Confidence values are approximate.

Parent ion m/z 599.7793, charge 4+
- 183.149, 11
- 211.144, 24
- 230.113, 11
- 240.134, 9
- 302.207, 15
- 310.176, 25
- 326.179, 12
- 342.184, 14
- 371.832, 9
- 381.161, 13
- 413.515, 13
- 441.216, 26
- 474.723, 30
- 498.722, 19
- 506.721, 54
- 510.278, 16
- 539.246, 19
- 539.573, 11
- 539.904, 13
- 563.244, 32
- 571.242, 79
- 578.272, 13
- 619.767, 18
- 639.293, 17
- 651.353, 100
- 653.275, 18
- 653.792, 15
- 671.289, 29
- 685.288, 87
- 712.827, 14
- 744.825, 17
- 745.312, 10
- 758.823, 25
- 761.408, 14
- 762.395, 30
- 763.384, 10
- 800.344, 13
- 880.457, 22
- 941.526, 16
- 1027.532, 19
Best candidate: RRGHNEM[+15.9949]DEPMFTQPLMYK
Match confidence: 98%
Lower-ranked matches: none
Modified residues: oxidation on M7
Elemental formula: C102H158N30O31S3
Precursor error: +0.4 ppm
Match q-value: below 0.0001
From protein: 2-oxoglutarate dehydrogenase-like, mitochondrial (Ogdhl, E9Q7L0)
Position in protein: 516-534
Neutral mass: 2395.088 Da
Order not fixed by the main ion series: R1-D8, P15-L16, Y18-K19
Peaks accounted for: internal PL-CO = 183.149 | internal PL = 211.144 | internal TQ = 230.113 | y2+ = 310.176 | y5++ = 326.179 | internal PLM = 342.184 | b9+++ = 381.161 | b10+++ = 413.515 | y3+ = 441.216 | b8++ = 506.721 | b13+++ = 539.904 | b9++ = 571.242 | b10++ = 619.767 | y5+ = 651.353 | b11++ = 685.288 | b12++ = 758.823 | b13-H2O++ = 800.344 | y7+ = 880.457 | y8+ = 1027.532

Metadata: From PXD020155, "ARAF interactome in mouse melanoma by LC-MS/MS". Origin (species): Mus musculus. Experimental condition: strain: NRAS-mutated mouse melanoma cells; material: cultured melanoma cells; medium: HAM F-12 with 10% fetal bovine serum; extract: anti-ARAF immunoprecipitation, on-bead tryptic digest. Proteolysis was carried out with trypsin. Instrument: Q Exactive HF-X (fragmentation by HCD).